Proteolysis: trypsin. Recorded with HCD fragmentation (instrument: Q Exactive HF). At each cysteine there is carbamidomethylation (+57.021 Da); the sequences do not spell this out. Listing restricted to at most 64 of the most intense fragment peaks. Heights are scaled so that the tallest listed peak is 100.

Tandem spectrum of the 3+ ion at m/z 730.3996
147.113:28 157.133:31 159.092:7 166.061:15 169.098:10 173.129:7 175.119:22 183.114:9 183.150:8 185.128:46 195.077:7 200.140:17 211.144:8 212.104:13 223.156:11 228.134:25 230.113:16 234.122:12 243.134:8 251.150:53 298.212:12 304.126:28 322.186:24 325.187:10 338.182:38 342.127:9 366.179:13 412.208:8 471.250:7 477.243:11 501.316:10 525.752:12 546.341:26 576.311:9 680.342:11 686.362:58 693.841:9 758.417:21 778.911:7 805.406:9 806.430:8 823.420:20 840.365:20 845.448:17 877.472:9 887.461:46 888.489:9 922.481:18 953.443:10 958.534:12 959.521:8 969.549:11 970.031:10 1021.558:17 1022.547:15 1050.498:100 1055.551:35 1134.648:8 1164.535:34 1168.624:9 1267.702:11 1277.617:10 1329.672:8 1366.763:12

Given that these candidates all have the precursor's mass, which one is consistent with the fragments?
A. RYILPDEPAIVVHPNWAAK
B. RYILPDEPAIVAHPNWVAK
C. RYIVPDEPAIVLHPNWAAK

Candidate A: RYILPDEPAIVVHPNWAAK. b and y ion matches: 14 for A, 10 for B and 5 for C.

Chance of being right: 99%
Marked peaks: 147.113 -> y1+, 686.362 -> y6+, 823.420 -> y7+, 412.208 -> y7++, 922.481 -> y8+, 1021.558 -> y9+, 1134.648 -> y10+, 546.341 -> b4+, 758.417 -> b6+, 887.461 -> b7+, 1055.551 -> b9+, 1168.624 -> b10+, 1267.702 -> b11+, 1366.763 -> b12+, 200.140 -> y2-H2O+, 576.311 -> b10-NH3++, 342.127 -> internal PDE, 159.092 -> imm W